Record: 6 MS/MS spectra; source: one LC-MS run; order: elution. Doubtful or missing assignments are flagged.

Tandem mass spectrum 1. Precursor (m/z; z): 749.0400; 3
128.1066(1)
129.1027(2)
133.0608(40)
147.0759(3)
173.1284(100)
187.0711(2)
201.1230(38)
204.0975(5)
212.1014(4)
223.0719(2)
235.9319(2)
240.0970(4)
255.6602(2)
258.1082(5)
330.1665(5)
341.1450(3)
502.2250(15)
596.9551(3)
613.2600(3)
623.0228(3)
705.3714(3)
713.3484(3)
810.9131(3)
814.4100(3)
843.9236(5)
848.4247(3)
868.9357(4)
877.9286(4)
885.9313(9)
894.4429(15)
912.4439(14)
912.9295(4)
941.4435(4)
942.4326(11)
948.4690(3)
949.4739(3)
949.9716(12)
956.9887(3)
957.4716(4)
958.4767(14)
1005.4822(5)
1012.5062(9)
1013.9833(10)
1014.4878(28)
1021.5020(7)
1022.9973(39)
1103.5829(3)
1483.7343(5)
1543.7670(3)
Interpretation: TVEQTATTTNKKPGQGTPNSAN
Confidence in the match: 90%
Other candidates: none found
Modified residues: none
Precursor neutral mass: 2244.098 Da
Peak assignments:
133.0608  y(1)
204.0975  y(2)
502.2250  y(5)
942.4326  y(10)
843.9236  y(17)++
894.4429  y(18)++
958.4767  y(19)++
1022.9973  y(20)++
201.1230  b(2)
330.1665  b(3)
1021.5020  b(20)++
187.0711  y(2)-NH3
885.9313  y(18)-NH3++
949.4739  y(19)-H2O++
949.9716  y(19)-NH3++
1013.9833  y(20)-H2O++
1014.4878  y(20)-NH3++
713.3484  b(7)-H2O
1012.5062  b(20)-H2O++
173.1284  a(2)
212.1014  internal-PN
240.0970  internal-EQ-H2O
258.1082  internal-EQ

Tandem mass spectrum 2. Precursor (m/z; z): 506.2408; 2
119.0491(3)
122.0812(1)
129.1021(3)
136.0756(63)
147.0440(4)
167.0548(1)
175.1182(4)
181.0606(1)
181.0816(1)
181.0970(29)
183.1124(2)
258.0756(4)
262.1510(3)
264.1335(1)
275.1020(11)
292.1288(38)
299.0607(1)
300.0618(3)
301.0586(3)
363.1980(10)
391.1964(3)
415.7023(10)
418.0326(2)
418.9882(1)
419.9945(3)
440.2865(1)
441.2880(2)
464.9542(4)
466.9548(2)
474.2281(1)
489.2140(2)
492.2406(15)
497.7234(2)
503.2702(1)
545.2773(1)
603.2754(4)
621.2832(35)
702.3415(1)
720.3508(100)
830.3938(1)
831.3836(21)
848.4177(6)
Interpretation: YQVEETSR
Confidence in the match: 99%
Other candidates: none found
Modified residues: none
Precursor neutral mass: 1010.467 Da
Peak assignments:
175.1182  y(1)
262.1510  y(2)
363.1980  y(3)
492.2406  y(4)
621.2832  y(5)
720.3508  y(6)
848.4177  y(7)
292.1288  b(2)
391.1964  b(3)
474.2281  y(4)-H2O
603.2754  y(5)-H2O
702.3415  y(6)-H2O
830.3938  y(7)-H2O
831.3836  y(7)-NH3
415.7023  y(7)-H2O++
275.1020  b(2)-NH3
264.1335  a(2)
497.7234  precursor-NH3++
136.0756  immonium Y

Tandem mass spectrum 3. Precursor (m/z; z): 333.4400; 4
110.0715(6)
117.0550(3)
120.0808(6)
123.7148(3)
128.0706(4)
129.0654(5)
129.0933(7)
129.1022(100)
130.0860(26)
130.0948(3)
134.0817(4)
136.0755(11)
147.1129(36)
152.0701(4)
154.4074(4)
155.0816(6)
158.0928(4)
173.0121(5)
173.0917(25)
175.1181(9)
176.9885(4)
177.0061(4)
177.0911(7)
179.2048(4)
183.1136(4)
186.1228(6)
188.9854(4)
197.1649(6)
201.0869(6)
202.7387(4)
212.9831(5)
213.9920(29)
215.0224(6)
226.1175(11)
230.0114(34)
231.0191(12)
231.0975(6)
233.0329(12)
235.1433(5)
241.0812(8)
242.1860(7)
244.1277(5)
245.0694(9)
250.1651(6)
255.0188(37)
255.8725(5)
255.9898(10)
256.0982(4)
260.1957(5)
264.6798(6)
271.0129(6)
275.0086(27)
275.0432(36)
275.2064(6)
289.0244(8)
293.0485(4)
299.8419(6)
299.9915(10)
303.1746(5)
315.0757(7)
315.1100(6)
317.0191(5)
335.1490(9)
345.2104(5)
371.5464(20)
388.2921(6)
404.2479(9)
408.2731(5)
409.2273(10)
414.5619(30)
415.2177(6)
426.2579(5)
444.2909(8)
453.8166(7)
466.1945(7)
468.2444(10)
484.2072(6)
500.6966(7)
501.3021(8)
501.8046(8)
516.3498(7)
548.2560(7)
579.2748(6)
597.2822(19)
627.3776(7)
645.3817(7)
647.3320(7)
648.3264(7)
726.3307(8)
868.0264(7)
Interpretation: AQ(+0.98)EEAREKKIK
Confidence in the match: 90%
Other candidates: none found
Modified residues: deamidation on Q2
Precursor neutral mass: 1329.731 Da
Peak assignments:
147.1129  y(1)
260.1957  y(2)
388.2921  y(3)
201.0869  b(2)
129.1022  y(1)-H2O
130.0860  y(1)-NH3
242.1860  y(2)-H2O
335.1490  b(6)-NH3++
173.0917  a(2)

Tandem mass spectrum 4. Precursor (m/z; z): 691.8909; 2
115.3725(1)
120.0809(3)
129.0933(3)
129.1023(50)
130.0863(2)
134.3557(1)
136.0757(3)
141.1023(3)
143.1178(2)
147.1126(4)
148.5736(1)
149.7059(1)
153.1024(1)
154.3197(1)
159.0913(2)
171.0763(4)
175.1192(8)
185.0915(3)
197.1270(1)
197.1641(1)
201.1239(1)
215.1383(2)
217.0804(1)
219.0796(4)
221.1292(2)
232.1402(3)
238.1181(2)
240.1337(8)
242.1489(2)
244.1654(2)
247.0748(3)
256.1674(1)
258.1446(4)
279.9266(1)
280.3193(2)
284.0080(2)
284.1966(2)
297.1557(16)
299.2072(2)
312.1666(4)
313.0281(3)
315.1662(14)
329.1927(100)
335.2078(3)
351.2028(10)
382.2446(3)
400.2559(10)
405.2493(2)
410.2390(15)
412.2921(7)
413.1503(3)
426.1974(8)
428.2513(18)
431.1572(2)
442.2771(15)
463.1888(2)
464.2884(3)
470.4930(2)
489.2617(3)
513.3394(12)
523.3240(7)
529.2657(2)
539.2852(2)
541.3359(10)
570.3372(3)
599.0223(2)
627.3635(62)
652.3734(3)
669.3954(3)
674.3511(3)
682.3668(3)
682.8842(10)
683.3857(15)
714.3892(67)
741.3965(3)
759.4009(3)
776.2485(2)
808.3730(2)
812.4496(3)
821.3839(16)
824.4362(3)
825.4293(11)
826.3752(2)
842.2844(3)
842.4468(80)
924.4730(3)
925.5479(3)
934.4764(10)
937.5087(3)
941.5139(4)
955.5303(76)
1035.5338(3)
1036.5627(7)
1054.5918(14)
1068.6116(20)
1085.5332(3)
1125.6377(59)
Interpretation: Q(+0.98)QAVLQSNIRPK
Confidence in the match: 25%
Other candidates: QQAVLQ(+0.98)SNIRPK (prob. 10%); QQ(+0.98)AVLQSNIRPK (prob. 5%)
These differ only in where the modification sits.
Precursor neutral mass: 1381.767 Da
Peak assignments for the first candidate:
147.1126  y(1)
244.1654  y(2)
627.3635  y(11)++
129.1023  y(1)-H2O
130.0863  y(1)-NH3
682.8842  precursor-H2O++
683.3857  precursor-NH3++

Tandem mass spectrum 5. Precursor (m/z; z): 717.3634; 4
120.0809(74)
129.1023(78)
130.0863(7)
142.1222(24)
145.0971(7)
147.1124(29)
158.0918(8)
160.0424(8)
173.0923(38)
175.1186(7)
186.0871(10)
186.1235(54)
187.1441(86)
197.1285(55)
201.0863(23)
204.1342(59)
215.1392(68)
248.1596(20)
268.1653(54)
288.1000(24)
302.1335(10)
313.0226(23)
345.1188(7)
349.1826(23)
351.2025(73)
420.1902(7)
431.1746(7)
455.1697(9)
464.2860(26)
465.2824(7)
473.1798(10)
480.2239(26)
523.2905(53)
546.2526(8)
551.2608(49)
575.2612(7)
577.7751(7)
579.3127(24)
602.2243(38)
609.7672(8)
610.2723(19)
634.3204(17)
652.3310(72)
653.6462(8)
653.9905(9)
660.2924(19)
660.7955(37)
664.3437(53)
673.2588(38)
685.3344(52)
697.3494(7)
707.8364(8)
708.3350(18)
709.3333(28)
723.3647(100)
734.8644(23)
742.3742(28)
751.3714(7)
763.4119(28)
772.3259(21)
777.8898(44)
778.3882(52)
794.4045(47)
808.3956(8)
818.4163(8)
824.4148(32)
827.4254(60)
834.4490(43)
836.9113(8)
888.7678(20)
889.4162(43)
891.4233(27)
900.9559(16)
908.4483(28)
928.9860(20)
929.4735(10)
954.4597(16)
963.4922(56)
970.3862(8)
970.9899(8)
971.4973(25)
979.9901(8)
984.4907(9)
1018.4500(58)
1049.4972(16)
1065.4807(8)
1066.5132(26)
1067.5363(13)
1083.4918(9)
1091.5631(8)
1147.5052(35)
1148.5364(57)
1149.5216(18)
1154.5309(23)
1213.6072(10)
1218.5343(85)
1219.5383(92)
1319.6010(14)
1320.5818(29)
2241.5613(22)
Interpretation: GKPPVDETGKPLYGDVFGTNAAEFQTK
Confidence in the match: 99%
Other candidates: none found
Modified residues: none
Precursor neutral mass: 2865.424 Da
Peak assignments:
147.1124  y(1)
248.1596  y(2)
523.2905  y(4)
652.3310  y(5)
794.4045  y(7)
908.4483  y(8)
1066.5132  y(10)
186.1235  b(2)
723.3647  b(7)
824.4148  b(8)
777.8898  b(15)++
827.4254  b(16)++
900.9559  b(17)++
929.4735  b(18)++
979.9901  b(19)++
129.1023  y(1)-H2O
130.0863  y(1)-NH3
634.3204  y(5)-H2O
891.4233  y(8)-NH3
1049.4972  y(10)-NH3
984.4907  y(18)-H2O++
818.4163  b(16)-H2O++
970.9899  b(19)-H2O++
971.4973  b(19)-NH3++
420.1902  internal-FGTN
546.2526  internal-PLYGD
120.0809  immonium F
778.3882  b(15)++ isotope
Further peaks fit a co-eluting peptide: ITAEEM(+15.99)YDIFGK, charge 2, m/z 716.84; its peaks: y(2) 204.1342, b(2) 215.1392, y(3) 351.2025, y(4) 464.2860, y(5) 579.3127, y(6) 742.3742, y(7) 889.4162, y(8) 1018.4500, y(10) 1218.5343

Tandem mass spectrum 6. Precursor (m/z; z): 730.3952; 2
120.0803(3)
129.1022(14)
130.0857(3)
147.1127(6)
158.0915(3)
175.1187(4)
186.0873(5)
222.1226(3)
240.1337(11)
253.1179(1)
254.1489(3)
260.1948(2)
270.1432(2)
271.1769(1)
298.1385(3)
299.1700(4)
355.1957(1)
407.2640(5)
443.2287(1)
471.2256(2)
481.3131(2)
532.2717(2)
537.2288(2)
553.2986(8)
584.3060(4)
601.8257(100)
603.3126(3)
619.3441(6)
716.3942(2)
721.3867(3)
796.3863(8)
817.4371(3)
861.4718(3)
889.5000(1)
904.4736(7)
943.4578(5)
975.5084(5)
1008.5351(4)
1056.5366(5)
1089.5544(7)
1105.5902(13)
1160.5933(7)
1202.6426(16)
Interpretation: EKPPFELPDFIK
Confidence in the match: 99%
Other candidates: none found
Modified residues: none
Precursor neutral mass: 1458.776 Da
Peak assignments:
147.1127  y(1)
260.1948  y(2)
407.2640  y(3)
619.3441  y(5)
861.4718  y(7)
1008.5351  y(8)
1105.5902  y(9)
553.2986  y(9)++
1202.6426  y(10)
601.8257  y(10)++
355.1957  b(3)
129.1022  y(1)-H2O
130.0857  y(1)-NH3
240.1337  b(2)-H2O
721.3867  precursor-H2O++
471.2256  internal-PPFE
584.3060  internal-PPFEL
120.0803  immonium F

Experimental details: The specimen is from Homo sapiens. Precursors were fragmented using HCD.